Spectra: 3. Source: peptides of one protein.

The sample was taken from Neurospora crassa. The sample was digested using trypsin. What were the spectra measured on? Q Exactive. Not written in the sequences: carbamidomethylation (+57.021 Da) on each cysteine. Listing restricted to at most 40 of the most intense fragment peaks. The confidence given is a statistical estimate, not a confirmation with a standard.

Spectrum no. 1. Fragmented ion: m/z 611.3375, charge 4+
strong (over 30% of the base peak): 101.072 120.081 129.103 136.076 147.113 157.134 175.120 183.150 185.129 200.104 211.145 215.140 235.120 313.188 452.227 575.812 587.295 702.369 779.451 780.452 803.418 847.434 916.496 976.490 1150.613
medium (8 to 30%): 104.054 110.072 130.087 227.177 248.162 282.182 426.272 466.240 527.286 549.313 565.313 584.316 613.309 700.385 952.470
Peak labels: y1 175.120 | y4 452.227 | y5 565.313 | y6 702.369 | y7 803.418 | y8 916.496 | y9 2+ 527.286 | y10 1150.613 | y10 2+ 575.812 | y16 2+ 847.434 | b2 185.129 | b3 313.188 | b4 426.272 | a2 157.134 | internal-LP-CO 183.150 | internal-AQ 200.104 | internal-LP 211.145 | internal-LT 215.140 | internal-LL 227.177 | internal-PH 235.120 | internal-PLA 282.182 | imm. Q 101.072 | imm. H 110.072 | imm. Y 136.076
Suggested sequence: LAQLLPLASDQAAPHLTHIGYGR
Probability correct: 99%
Also possible: nothing close

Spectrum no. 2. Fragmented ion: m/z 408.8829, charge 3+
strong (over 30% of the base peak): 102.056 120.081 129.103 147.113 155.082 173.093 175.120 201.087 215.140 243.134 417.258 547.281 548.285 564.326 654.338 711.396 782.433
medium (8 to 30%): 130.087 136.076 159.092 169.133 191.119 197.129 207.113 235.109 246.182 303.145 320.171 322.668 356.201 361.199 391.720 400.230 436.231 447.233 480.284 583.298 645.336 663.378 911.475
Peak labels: y1 147.113 | y3 417.258 | y4 564.326 | y5 711.396 | y5 2+ 356.201 | y6 782.433 | y6 2+ 391.720 | y7 911.475 | b2 201.087 | y1-H2O 129.103 | y1-NH3 130.087 | y3-NH3 400.230 | y7-H2O 2+ 447.233 | a2 173.093 | imm. E 102.056 | imm. F 120.081
Suggested sequence: AELEAFFNRK
Probability correct: 99%
Also possible: nothing close

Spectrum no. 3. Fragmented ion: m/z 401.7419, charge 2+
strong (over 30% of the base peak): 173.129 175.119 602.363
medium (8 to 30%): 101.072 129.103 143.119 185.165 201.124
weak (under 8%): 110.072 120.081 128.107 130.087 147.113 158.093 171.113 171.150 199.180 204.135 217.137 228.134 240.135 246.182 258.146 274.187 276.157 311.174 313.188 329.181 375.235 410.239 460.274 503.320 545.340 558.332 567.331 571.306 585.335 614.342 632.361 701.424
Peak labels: y1 175.119 | y2 274.187 | y3 375.235 | y5 545.340 | y6 602.363 | y7 701.424 | b2 201.124 | b3 258.146 | y1-NH3 158.093 | y6-NH3 585.335 | b3-H2O 240.135 | b5-H2O 410.239 | a2 173.129 | internal-GL-CO 143.119 | internal-GL 171.113 | internal-GGL 228.134 | internal-GGLT 329.181
Suggested sequence: TVGGLTVR
Probability correct: 99%
Also possible: nothing close

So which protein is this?
Phosphoribosylformylglycinamidine synthase (NCU08685, Q7S8V0).

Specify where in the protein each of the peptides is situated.
LAQLLPLASDQAAPHLTHIGYGR (56-78), TVGGLTVR (688-695), AELEAFFNRK (1172-1181).

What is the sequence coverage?
Covered: 41 of 1357 residues = 3%.